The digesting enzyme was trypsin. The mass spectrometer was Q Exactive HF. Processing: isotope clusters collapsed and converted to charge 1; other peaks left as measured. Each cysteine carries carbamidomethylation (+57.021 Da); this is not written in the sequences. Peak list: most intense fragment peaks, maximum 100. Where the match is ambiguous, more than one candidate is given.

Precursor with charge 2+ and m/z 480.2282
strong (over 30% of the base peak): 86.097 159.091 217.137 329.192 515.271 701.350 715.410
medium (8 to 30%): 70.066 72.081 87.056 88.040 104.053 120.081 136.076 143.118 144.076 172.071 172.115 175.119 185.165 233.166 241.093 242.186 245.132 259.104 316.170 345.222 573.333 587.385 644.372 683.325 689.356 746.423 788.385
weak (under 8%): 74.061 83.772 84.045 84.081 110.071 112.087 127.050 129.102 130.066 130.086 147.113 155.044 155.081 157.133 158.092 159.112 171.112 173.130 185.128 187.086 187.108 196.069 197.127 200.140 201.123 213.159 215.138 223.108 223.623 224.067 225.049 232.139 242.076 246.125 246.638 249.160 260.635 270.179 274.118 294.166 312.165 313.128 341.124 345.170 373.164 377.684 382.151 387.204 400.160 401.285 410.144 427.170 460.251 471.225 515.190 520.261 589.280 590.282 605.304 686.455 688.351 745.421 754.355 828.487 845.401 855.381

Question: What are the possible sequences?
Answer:
#1 NGSWWPGR: 0.99

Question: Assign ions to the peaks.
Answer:
70.066 → P immonium
87.056 → a_1
112.087 → R-NH3 immonium
144.076 → a_2
155.044 → b_2-NH3
158.092 → y_1-NH3
159.091 → W immonium
172.071 → b_2
175.119 → y_1
232.139 → y_2
241.093 → b_3-H2O
242.076 → b_3-NH3
259.104 → b_3
312.165 → y_3-NH3
329.192 → y_3
427.170 → b_4-H2O
471.225 → precursor-H2O(2+)
515.271 → y_4
701.350 → y_5
788.385 → y_6
845.401 → y_7